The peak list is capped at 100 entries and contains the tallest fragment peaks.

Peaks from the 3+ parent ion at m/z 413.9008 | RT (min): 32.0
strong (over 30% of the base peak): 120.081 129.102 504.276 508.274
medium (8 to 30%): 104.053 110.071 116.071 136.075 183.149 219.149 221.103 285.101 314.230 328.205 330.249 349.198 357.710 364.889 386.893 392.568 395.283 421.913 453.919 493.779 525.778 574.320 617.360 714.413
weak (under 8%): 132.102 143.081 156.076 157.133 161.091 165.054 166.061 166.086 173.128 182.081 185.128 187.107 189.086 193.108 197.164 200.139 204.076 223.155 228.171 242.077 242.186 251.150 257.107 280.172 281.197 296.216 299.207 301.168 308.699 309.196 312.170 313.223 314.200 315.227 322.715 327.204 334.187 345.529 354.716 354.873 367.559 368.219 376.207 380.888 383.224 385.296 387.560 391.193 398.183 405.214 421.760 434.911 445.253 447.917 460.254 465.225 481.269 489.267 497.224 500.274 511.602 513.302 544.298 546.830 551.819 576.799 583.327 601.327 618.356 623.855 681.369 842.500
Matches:
#1 M(ox)HLKPISREL: 99%
Theoretical neutral mass: 1238.6805 Da; Precursor mass error: +0.0 ppm; Share of listed intensity explained: 32%; Backbone bonds with an ion: 7 of 9; Protein: Splicing factor U2AF 35 kDa subunit (U2AF1, Q01081); Protein's organism: Homo sapiens; Measured neutral mass: 1238.681 Da; Stretches of unproven order: S7-E9
Fragment ions: 132.102 y1 +L, 504.276 y4 +SRE, 617.360 y5 +I, 714.413 y6 +P, 357.710 y6 2+, 842.500 y7 +K, 421.760 y7 2+, 546.830 y9 2+ +HL, 364.889 y9 3+, 285.101 b2 +M(ox)H, 398.183 b3 +L, 312.170 b5 2+ +KP, 349.198 y6-NH3 2+, 221.103 b2-CH4SO, 334.187 b3-CH4SO, 508.274 b4-H2O, 481.269 b8-H2O 2+, 257.107 a2, 392.568 p-CH4SO 3+, 104.053 immonium M, 110.071 immonium H

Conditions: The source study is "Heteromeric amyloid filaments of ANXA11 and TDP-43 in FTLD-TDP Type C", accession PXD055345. organism=Homo sapiens. The digestion used chymotrypsin. MS2 spectra: HCD, acquired on Q Exactive Plus.